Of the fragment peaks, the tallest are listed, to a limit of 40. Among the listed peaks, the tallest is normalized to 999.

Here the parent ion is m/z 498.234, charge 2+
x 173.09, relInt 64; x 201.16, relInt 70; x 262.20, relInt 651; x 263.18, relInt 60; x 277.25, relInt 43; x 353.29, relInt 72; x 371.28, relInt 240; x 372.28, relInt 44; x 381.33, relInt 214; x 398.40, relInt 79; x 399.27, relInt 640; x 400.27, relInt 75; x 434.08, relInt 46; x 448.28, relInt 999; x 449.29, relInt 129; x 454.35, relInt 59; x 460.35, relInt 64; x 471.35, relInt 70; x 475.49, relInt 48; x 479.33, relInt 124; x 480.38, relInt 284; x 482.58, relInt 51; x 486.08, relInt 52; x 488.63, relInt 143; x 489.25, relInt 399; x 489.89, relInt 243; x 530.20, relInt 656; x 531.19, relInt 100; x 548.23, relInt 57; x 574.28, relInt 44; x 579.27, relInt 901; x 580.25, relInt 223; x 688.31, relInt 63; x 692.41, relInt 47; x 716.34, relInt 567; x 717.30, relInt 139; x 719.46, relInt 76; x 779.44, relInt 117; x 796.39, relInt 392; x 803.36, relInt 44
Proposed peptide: ESSIMWSR - 0.99
PTMs: none; Molecular formula: C42H66N12O14S; Calculated mass: 994.4542 Da; Bond coverage: 5 of 7; Precursor neutral mass: 994.453 Da; Residues whose order the peaks leave open: E1-S2, S7-R8
What each peak is: 262.20 y_2, 381.33 y_6-H2O++, 399.27 b_4-H2O, 400.27 b_4-H2O iso1, 448.28 y_3, 449.29 y_3 iso1, 489.25 parent-H2O++, 530.20 b_5-H2O, 531.19 b_5-H2O iso1, 548.23 b_5, 579.27 y_4, 580.25 y_4 iso1, 692.41 y_5, 716.34 b_6-H2O, 717.30 b_6-H2O iso1, 779.44 y_6, 803.36 b_7-H2O

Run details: Organism of origin: Magallana gigas. Proteins were proteolysed with trypsin. Low-resolution MS/MS; allow 0.5 m/z on fragment masses.